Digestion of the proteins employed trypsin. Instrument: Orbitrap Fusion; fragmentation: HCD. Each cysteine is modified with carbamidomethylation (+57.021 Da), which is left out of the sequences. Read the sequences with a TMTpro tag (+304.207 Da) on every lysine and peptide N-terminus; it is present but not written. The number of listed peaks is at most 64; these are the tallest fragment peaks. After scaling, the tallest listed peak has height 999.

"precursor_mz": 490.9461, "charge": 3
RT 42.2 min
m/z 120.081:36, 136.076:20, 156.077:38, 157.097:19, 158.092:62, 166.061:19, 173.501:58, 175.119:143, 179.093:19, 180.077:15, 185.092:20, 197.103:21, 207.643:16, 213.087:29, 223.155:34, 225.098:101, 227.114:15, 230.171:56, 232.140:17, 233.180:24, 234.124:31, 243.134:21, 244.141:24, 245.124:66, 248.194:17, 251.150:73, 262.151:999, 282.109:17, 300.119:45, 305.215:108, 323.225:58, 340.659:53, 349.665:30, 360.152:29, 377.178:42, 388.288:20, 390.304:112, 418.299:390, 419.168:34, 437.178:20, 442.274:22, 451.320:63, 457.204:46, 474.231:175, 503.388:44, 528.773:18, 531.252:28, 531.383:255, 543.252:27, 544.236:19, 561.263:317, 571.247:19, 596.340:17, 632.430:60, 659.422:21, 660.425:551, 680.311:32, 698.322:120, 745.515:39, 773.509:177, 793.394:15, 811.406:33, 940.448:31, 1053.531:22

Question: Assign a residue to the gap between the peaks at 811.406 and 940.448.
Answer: A difference of 129.042 is observed; it matches glutamate (E), residue mass 129.043.

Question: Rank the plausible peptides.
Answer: LIELHSPDSR
Match confidence: almost certain

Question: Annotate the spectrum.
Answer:
262.15 → y2
660.43 → b3
418.30 → b1
561.26 → y5
531.38 → b2
773.51 → b4
474.23 → y4
175.12 → y1
698.32 → y6
390.30 → a1
305.22 → whole tag
225.10 → internal HS
251.15 → internal LH
245.12 → y2-NH3
158.09 → y1-NH3
632.43 → a3
340.66 → y6-H2O(2+)
457.20 → y4-NH3
300.12 → internal SPD
503.39 → a2
377.18 → y3
745.52 → a4
223.16 → internal LH-CO
811.41 → y7
680.31 → y6-H2O
940.45 → y8
349.67 → y6(2+)
213.09 → internal PD
360.15 → y3-NH3
543.25 → y5-H2O
244.14 → y2-H2O
1053.53 → y9
243.13 → internal IE
197.10 → internal HS-CO
185.09 → internal SP
437.18 → internal HSPD
157.10 → internal SP-CO
544.24 → y5-NH3
596.34 → b8-H2O(2+)
282.11 → internal SPD-H2O
793.39 → y7-H2O